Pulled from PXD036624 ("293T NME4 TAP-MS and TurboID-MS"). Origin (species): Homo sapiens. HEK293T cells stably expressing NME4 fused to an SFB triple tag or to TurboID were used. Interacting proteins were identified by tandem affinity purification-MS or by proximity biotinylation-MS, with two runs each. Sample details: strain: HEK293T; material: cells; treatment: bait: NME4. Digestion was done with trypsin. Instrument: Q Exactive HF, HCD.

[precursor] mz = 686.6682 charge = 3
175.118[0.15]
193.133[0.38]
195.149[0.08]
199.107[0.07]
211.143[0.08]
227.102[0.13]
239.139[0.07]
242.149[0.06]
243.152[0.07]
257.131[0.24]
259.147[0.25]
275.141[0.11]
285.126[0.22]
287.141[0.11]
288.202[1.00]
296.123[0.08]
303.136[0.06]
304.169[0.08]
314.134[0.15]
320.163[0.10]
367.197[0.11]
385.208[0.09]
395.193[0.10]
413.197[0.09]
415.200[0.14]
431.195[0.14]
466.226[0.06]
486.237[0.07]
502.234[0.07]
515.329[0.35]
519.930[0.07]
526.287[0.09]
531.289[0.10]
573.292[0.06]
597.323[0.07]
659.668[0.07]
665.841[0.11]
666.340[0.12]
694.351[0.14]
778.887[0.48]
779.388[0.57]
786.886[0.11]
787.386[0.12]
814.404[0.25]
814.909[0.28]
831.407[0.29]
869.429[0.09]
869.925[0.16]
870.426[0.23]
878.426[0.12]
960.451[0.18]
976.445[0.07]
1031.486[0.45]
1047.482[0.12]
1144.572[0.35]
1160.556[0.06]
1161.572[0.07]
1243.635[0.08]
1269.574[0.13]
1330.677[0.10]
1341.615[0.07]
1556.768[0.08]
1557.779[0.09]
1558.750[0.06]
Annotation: y1 at 175.118; y2 at 288.202; y4 at 531.289; y5 at 694.351; y6 at 831.407; y7 at 960.451; y8 at 1031.486; y9 at 1144.572; y10 at 1243.635; y11 at 1330.677; y11^2 at 665.841; y13 at 1556.768; y13^2 at 778.887; y14^2 at 814.404; y15^2 at 878.426; b2 at 303.136; b3 at 431.195; b4 at 502.234; y15-H2O^2 at 869.429; y15-NH3^2 at 869.925; b2-CH4SO at 239.139; b2-H2O at 285.126; b3-CH4SO at 367.197; a2 at 275.141; internal PE-CO at 199.107; internal PE at 227.102; internal LQ at 242.149; internal PES-H2O at 296.123; internal PES at 314.134; internal PESVL at 526.287; internal PESVLA at 597.323; y11^2 M+1 at 666.340; y13^2 M+1 at 779.388; y14^2 M+1 at 814.909; y15-NH3^2 M+1 at 870.426; y13 M+1 at 1557.779
Sequence: [Acetyl]-M[Oxidation]LQAPESVLAEHYQDLR, likely, 80%
Measured neutral mass: 2056.983 Da